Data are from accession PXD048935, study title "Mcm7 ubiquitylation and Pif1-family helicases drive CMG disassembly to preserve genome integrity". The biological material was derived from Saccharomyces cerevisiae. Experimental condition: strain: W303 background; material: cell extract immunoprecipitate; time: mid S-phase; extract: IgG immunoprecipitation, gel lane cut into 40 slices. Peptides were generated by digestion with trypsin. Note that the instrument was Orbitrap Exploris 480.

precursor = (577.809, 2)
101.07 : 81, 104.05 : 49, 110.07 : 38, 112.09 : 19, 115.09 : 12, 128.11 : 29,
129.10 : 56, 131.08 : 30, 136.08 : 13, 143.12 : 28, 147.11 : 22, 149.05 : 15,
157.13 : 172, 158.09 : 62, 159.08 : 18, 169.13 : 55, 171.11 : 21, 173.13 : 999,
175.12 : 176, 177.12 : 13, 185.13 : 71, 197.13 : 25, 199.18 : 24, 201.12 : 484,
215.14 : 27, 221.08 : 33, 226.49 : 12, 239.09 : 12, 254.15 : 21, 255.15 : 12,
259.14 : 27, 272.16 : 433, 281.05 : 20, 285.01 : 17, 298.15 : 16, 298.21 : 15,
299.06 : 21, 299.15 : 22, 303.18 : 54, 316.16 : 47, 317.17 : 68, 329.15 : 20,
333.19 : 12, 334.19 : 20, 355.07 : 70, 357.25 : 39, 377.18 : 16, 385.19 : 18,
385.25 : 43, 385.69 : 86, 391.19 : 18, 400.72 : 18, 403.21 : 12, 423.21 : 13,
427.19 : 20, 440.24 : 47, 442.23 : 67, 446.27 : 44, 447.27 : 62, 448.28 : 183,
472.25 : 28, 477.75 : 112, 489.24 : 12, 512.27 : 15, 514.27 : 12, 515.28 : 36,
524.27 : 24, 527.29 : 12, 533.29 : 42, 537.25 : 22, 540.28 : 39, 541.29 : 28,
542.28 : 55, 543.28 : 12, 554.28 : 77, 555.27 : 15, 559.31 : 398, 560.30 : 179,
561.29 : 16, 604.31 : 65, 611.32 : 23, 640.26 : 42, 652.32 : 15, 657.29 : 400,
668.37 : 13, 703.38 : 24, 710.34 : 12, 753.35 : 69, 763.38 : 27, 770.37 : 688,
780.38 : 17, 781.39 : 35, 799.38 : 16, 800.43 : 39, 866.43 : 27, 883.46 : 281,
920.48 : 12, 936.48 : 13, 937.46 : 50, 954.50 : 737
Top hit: TVAILCNHQR (99%)
PTMs: none
Formula: C48H83N17O14S
Theoretical neutral mass: 1153.6026 Da
Protein match: DNA topoisomerase 1 (TOP1, P04786)
Location: 551-560
Protein's organism: Saccharomyces cerevisiae
Measured neutral mass: 1153.603 Da
Residues whose order the peaks leave open: none
What each peak is: 175.12 -> y1+ | 303.18 -> y2+ | 440.24 -> y3+ | 554.28 -> y4+ | 657.29 -> y5+ | 329.15 -> y5++ | 770.37 -> y6+ | 385.69 -> y6++ | 883.46 -> y7+ | 442.23 -> y7++ | 954.50 -> y8+ | 477.75 -> y8++ | 527.29 -> y9++ | 201.12 -> b2+ | 272.16 -> b3+ | 385.25 -> b4+ | 158.09 -> y1-NH3+ | 423.21 -> y3-NH3+ | 537.25 -> y4-NH3+ | 640.26 -> y5-NH3+ | 753.35 -> y6-NH3+ | 377.18 -> y6-NH3++ | 866.43 -> y7-NH3+ | 937.46 -> y8-NH3+ | 254.15 -> b3-H2O+ | 173.13 -> a2+ | 357.25 -> a4+ | 143.12 -> int(VA-CO) | 157.13 -> int(AI-CO) | 171.11 -> int(VA) | 185.13 -> int(AI) | 298.21 -> int(AIL) | 101.07 -> Q immonium | 110.07 -> H immonium | 112.09 -> R-NH3 immonium